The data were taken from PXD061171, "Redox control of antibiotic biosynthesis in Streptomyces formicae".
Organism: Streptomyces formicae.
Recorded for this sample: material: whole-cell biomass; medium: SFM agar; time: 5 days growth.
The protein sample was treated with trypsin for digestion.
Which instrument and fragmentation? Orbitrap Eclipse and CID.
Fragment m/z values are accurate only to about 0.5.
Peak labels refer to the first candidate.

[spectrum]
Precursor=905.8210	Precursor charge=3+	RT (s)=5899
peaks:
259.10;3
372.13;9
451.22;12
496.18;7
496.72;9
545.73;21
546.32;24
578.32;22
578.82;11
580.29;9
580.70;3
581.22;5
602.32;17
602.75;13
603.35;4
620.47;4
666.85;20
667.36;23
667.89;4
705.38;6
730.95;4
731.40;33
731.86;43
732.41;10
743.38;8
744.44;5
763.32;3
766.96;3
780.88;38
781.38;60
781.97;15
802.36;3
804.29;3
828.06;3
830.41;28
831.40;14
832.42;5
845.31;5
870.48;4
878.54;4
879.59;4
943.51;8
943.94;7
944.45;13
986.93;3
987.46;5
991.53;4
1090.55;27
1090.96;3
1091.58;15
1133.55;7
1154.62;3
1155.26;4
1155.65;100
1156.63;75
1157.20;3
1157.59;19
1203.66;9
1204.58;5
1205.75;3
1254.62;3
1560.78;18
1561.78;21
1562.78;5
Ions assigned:
y3++ 372.13
y1 451.22
b7++ 545.73
y7++ 578.32
y2 580.29
b3-H2O 602.32
b9++ 667.36
b10++ 731.86
y3 743.38
y3 M+1 744.44
b11++ 781.38
y4 830.41
y4 M+1 831.40
y5 943.51
b15++ 986.93
b6 991.53
b7 1090.55
b17++ 1133.55
y7 1155.65
y7 M+1 1156.63
b8 1203.66
b8 M+1 1204.58
y8 1254.62
b11 1560.78
b11 M+1 1561.78
Top hit: (+304.21)-SEVEELVLEEVPDISYEK(+304.21) (confidence 0.99)
Mods: a TMTpro tag on the N-terminus and a TMTpro tag on K18
Chemical formula: C109[13C]14H197N21[15N]4O42
Calculated monoisotopic mass: 2714.4399 Da
Error: +0.5 ppm
Bonds covered: 11 of 17
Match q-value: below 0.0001
Species: Streptomyces formicae